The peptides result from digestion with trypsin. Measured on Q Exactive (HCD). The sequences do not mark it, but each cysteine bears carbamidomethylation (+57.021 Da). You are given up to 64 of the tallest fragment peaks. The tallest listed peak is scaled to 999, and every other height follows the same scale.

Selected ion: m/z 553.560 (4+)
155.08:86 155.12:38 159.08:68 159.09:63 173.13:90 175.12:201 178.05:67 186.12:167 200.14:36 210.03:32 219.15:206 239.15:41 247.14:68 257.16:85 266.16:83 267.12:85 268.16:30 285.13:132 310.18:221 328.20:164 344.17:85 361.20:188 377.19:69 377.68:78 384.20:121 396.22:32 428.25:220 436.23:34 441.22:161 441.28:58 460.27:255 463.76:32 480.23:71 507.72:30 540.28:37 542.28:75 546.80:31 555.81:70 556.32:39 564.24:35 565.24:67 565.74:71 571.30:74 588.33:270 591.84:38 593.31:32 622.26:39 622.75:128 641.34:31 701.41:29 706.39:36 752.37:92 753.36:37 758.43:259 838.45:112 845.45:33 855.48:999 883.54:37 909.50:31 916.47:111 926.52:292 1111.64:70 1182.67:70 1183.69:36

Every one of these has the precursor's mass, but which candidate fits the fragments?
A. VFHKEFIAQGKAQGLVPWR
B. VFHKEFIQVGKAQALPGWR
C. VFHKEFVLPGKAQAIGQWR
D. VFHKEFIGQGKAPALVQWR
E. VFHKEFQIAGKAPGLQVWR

E (VFHKEFQIAGKAPGLQVWR).

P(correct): 0.99
Assigned peaks:
internal PG: 155.08
immonium W: 159.09
y_1: 175.12
internal GK: 186.12
internal KA: 200.14
a_2: 219.15
b_2: 247.14
internal AGK: 257.16
internal HK: 266.16
internal PGL: 268.16
internal FH: 285.13
internal AGKA: 328.20
y_2-NH3: 344.17
y_2: 361.20
b_3: 384.20
internal PGLQ: 396.22
y_7 2+: 428.25
y_3: 460.27
y_8 2+: 463.76
b_9-NH3 2+: 542.28
y_10 2+: 556.32
y_4-NH3: 571.30
y_4: 588.33
y_11 2+: 591.84
b_5: 641.34
y_5: 701.41
y_6: 758.43
y_7-NH3: 838.45
y_7: 855.48
y_8-NH3: 909.50
b_7: 916.47
y_8: 926.52
y_10: 1111.64
y_11: 1182.67